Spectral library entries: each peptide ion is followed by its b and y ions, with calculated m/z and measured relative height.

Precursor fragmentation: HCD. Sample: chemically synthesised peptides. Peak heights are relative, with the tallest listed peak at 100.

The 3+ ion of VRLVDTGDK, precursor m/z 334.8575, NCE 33
583.356 <25> = b5+
535.236 <21> = y5+
468.329 <19> = b4+
452.248 <1> = y8++
420.209 <39> = y4+
369.261 <63> = b3+
319.161 <49> = y3+
262.140 <31> = y2+
256.177 <100> = b2+
210.608 <1> = y4++
185.134 <2> = b3++
147.113 <46> = y1+

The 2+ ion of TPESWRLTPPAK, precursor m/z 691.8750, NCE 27
1236.637 <18> = b11+
971.495 <82> = b8+
641.351 <27> = y11++
618.822 <18> = b11++
583.304 <9> = b10++
412.255 <100> = y4+
147.113 <27> = y1+

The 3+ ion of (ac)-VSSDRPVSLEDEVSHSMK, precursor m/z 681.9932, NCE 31
1356.628 <5> = b12+
1227.585 <10> = b11+
1174.541 <3> = y10+
1112.558 <8> = b10+
1061.457 <20> = y9+
983.516 <20> = b9+
951.947 <100> = y17++
932.414 <40> = y8+
908.431 <18> = y16++
883.913 <8> = b16++
870.432 <37> = b8+
864.915 <6> = y15++
817.387 <13> = y7+
807.401 <12> = y14++
783.400 <10> = b7+
729.351 <14> = y13++
688.345 <23> = y6+
678.818 <3> = b12++
589.276 <38> = y5+
587.774 <3> = y10++
587.278 <10> = b5+
531.232 <3> = y9++
502.244 <11> = y4+
466.711 <5> = y8++
365.185 <23> = y3+
344.676 <5> = y6++
278.153 <4> = y2+
229.118 <9> = b2+
147.113 <18> = y1+

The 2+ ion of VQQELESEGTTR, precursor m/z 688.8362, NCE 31
1149.538 <100> = y10+
1021.480 <48> = y9+
892.437 <46> = y8+
779.353 <43> = y7+
650.310 <45> = y6+
598.320 <4> = b5+
575.273 <7> = y10++
563.278 <10> = y5+
485.235 <9> = b4+
434.236 <22> = y4+
390.180 <3> = y7++
356.193 <15> = b3+
276.167 <5> = y2+
228.134 <52> = b2+
175.119 <7> = y1+